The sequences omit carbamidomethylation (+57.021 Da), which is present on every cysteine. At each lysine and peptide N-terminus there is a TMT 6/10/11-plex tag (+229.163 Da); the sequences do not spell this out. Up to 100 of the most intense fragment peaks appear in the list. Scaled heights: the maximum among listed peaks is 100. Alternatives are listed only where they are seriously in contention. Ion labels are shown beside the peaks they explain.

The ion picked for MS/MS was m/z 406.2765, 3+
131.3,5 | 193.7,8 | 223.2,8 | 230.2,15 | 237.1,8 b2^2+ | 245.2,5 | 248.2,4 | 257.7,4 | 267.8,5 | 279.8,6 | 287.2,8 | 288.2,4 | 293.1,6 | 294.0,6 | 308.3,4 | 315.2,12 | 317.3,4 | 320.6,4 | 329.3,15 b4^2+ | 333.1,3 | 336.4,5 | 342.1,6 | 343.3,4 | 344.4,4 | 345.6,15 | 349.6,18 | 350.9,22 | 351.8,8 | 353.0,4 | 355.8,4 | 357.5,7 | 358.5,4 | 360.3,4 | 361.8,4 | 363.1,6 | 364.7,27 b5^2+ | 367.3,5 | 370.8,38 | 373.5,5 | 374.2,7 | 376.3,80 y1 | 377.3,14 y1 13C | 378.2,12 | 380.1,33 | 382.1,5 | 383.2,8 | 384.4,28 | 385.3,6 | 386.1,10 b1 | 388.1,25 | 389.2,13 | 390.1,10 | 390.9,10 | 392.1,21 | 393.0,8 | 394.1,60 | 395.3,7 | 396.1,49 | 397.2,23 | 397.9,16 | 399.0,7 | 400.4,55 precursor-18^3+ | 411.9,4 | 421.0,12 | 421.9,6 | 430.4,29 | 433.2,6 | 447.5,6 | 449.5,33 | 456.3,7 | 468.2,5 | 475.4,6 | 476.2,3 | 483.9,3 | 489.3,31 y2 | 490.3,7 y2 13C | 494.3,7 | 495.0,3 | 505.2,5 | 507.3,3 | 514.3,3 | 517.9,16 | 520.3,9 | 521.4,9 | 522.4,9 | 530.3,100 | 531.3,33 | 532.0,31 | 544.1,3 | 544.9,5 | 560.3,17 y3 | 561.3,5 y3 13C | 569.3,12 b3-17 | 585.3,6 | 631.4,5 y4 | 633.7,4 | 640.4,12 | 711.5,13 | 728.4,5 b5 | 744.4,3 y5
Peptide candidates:
#1 RSLAALK (confidence 99%)
Modified residues: only the fixed ones
Molecular formula: C49[13C]8H103N13[15N]2O13
Theoretical neutral mass: 1215.8069 Da
Precursor error: +0.6 ppm
Matched intensity: 22%
Bonds covered: 6 of 6
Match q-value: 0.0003
Residues the ladder does not order: none

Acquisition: Taxonomy: Homo sapiens. Sample details: run type: fraction series; material: hiPSC-derived pancreatic endocrine cells and adult pancreatic islets (mixed in TMT pool); extract: basic pH reversed-phase peptide fraction. The digesting enzyme was trypsin. Measured on Orbitrap Fusion (CID). Fragments were measured at unit resolution, so match them within 0.5 m/z.